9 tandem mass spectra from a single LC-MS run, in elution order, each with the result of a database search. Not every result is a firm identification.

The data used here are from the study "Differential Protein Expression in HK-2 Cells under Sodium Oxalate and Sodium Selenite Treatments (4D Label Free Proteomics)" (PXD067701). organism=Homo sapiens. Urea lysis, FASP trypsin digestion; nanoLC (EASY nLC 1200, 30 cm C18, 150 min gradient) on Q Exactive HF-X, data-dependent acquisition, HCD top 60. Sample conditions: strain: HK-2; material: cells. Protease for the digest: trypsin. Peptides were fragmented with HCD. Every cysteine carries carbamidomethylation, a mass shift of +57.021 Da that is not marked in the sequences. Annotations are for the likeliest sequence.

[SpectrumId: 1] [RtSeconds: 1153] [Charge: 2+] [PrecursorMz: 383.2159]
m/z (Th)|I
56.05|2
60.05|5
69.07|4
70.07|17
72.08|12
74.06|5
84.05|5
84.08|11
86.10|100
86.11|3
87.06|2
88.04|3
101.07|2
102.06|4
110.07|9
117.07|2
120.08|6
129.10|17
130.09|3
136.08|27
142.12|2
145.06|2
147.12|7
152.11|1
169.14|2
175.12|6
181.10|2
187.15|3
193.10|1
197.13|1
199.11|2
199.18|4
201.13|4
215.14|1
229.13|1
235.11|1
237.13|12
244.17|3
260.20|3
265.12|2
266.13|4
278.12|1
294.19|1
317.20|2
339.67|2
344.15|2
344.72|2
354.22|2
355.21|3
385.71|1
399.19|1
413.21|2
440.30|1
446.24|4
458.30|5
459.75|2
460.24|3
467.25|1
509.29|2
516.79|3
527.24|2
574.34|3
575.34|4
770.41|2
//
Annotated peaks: -
Top hit: no confident match

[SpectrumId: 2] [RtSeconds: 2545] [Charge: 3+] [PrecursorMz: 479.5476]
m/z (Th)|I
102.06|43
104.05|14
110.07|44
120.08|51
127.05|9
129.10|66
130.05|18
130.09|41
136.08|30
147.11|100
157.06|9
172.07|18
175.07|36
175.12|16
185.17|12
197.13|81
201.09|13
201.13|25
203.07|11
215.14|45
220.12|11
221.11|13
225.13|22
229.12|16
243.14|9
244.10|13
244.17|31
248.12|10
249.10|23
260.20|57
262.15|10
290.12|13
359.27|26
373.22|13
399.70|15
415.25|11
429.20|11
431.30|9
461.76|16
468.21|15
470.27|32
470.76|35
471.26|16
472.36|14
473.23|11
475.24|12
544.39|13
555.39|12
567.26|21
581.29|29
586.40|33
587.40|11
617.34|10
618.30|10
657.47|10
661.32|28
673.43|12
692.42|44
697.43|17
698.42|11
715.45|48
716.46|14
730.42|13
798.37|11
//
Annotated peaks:
y1 +K 147.11
y2 +P 244.17
y4 +CA 475.24
y5 +W 661.32
y6 +H 798.37
y6^2+ 399.70
y7^2+ +F 473.23
y9^2+ +GM 567.26
b2 +DS 203.07
y1-H2O 129.10
y1-NH3 130.09
a2 175.07
int. TGM 290.12
M immonium 104.05
H immonium 110.07
F immonium 120.08
Top hit: DSTGMFHWCAPK (secure, 99%)
Bond coverage: 8 of 11 | Species: Homo sapiens | Peptide ends: one end was not made by the enzyme

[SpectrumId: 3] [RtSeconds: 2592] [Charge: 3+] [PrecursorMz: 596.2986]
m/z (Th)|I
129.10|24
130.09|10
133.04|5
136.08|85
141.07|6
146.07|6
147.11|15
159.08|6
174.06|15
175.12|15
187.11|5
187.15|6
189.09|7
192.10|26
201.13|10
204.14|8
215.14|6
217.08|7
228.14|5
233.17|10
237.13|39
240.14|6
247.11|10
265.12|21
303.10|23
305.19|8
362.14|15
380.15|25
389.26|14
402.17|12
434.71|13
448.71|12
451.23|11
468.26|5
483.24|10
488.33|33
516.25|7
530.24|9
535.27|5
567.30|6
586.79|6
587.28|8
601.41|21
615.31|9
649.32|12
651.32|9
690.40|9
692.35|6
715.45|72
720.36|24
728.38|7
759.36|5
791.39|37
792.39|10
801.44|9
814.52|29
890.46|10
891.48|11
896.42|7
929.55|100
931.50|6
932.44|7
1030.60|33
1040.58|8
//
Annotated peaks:
y1 +K 147.11
y2 +G 204.14
y3 +T 305.19
y4 +Y 468.26
y5 +F 615.31
y7 +YL 891.48
b8 896.42
b8^2+ 448.71
b9^2+ +Y 530.24
b10^2+ +L 586.79
y1-H2O 129.10
y1-NH3 130.09
y2-NH3 187.11
y4-NH3 451.23
y13-NH3^2+ 792.39
b11-H2O^2+ 651.32
a2 159.08
Y immonium 136.08
Top hit: GEDGRPFHYLFYTGK (probable, 90%)
Bond coverage: 7 of 14 | Species: Homo sapiens | Peptide ends: one end was not made by the enzyme

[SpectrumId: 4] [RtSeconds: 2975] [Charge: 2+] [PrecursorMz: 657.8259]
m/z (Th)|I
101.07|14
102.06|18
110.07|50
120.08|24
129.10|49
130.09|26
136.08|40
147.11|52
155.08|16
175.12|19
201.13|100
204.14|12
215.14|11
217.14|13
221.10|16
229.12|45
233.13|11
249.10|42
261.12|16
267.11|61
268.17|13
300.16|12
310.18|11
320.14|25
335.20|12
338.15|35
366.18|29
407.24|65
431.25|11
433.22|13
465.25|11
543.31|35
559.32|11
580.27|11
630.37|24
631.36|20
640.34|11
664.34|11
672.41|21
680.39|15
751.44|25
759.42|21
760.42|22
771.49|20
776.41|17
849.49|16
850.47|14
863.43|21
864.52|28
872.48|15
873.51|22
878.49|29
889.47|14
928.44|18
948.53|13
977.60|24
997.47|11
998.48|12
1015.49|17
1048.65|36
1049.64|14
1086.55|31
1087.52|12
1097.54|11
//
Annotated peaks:
y1 +K 147.11
y3 +ST 335.20
y8 928.44
y9 +S 1015.49
b2 +DI 229.12
b3 +A 300.16
y1-H2O 129.10
y1-NH3 130.09
y4-NH3 431.25
y9-H2O 997.47
a2 201.13
E immonium 102.06
Y immonium 136.08
y9-H2O iso1 998.48
Top hit: DIASGMEYLSTK (favoured, 75%); or none of these (outside chance, 25%)

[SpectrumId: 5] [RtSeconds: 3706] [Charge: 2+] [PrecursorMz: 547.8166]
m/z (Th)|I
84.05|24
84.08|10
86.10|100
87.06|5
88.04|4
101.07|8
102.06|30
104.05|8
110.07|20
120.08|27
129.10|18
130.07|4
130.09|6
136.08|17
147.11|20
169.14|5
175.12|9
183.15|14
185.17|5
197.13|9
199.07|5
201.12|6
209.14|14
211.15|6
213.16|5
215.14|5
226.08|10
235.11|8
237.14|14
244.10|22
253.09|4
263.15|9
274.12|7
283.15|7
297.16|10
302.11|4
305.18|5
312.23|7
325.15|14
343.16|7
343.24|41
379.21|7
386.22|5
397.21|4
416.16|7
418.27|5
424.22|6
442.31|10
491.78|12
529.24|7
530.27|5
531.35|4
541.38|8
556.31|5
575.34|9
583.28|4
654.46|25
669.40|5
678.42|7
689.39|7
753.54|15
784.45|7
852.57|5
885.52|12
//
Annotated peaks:
y1 +K 147.11
y3 +AS 305.18
y4 +I 418.27
y5 +I 531.35
y6 +F 678.42
y1-H2O 129.10
y1-NH3 130.09
b2-H2O 199.07
a1 102.06
E-H2O immonium 84.05
K-NH3 immonium 84.08
L/I immonium 86.10
F immonium 120.08
Top hit: ESSLFIIASK (probable, 85%); or none of these (outside chance, 15%)
Bond coverage: 5 of 9 | Species: Homo sapiens | Peptide ends: one end was not made by the enzyme

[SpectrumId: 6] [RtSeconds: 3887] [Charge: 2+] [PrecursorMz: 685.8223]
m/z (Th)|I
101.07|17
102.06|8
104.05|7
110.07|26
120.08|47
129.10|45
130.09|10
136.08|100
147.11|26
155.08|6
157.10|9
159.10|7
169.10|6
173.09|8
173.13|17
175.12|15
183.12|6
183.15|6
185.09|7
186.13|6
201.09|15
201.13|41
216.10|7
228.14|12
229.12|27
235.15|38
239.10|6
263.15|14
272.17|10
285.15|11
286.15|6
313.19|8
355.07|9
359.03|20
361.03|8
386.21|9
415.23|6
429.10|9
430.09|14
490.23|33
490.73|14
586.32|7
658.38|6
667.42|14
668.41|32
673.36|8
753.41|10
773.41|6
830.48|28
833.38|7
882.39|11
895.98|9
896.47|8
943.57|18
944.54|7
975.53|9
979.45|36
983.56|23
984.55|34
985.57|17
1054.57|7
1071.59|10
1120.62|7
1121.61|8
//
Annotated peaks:
y1 +K 147.11
y7 882.39
y8 +P 979.45
y8^2+ 490.23
b2 +DI 229.12
y1-H2O 129.10
y1-NH3 130.09
a2 201.13
F immonium 120.08
Y immonium 136.08
W immonium 159.10
Top hit: DIYPGNCWAFK (favoured, 65%); or none of these (outside chance, 35%)

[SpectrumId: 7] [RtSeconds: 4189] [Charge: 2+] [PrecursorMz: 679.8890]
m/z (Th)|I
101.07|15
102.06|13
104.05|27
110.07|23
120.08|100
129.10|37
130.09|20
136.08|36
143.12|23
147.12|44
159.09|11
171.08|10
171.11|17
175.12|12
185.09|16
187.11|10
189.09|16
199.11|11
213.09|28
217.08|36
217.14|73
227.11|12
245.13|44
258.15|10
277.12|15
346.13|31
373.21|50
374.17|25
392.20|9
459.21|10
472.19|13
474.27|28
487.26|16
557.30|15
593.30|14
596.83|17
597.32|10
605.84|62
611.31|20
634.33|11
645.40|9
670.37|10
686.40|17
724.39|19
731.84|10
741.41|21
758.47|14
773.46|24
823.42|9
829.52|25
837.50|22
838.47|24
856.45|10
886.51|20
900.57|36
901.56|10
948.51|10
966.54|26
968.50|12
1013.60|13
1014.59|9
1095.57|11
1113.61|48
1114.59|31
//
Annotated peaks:
y1 +K 147.12
y6 645.40
y8 +AL 829.52
y9 +A 900.57
b2 +TD 217.08
b3 +E 346.13
b4 +L 459.21
b11 1113.61
y1-H2O 129.10
y1-NH3 130.09
b11-H2O 1095.57
a2 189.09
Q immonium 101.07
E immonium 102.06
Top hit: TDELAALQITGVK (probable, 90%)
Bond coverage: 7 of 12 | Species: Homo sapiens | Peptide ends: one end was not made by the enzyme

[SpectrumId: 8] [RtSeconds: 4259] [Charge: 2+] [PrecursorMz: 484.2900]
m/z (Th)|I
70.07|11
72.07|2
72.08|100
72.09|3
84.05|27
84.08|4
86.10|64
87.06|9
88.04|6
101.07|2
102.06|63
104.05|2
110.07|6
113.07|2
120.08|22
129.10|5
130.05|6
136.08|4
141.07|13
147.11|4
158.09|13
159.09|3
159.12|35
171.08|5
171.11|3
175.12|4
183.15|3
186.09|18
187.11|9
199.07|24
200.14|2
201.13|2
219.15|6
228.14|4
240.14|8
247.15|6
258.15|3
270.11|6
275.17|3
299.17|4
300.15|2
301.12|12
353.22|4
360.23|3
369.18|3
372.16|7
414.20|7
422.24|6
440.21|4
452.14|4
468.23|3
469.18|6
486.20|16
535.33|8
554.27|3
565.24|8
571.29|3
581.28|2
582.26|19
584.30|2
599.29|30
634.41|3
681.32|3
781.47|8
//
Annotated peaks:
y1 +K 147.11
y2 +Q 275.17
y4 +IF 535.33
y6 +FV 781.47
b2 +SV 187.11
y1-H2O 129.10
y2-NH3 258.15
a2 159.12
V immonium 72.08
Q-NH3 immonium 84.05
K-NH3 immonium 84.08
L/I immonium 86.10
Q immonium 101.07
F immonium 120.08
Top hit: SVFVIFQK (favoured, 75%); or none of these (outside chance, 25%)

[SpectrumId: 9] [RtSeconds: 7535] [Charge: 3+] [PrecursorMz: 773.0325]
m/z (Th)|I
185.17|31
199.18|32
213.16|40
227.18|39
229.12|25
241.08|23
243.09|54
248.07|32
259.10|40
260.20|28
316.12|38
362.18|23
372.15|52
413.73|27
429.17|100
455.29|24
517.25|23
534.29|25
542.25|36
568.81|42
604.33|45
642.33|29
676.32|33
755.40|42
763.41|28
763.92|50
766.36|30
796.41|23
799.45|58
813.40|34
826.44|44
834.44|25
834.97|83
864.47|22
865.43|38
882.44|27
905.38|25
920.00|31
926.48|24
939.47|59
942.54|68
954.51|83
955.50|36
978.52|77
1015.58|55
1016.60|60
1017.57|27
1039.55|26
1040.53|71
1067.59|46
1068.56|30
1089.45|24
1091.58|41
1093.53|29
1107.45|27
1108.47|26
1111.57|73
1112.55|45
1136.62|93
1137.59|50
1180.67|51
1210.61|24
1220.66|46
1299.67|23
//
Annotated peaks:
y2 +LK 260.20
y7 882.44
y8 +G 939.47
y9 +T 1040.53
y10 +A 1111.57
y11 +V 1210.61
b2 +SC 248.07
b5 +LGV 517.25
b9 905.38
b11 +MA 1107.45
y7-NH3 865.43
y10-H2O 1093.53
b11-H2O 1089.45
Top hit: SCLGVTDDGMAVATGSWDSFLK (probable, 90%)
Bond coverage: 9 of 21 | Peptide ends: one end was not made by the enzyme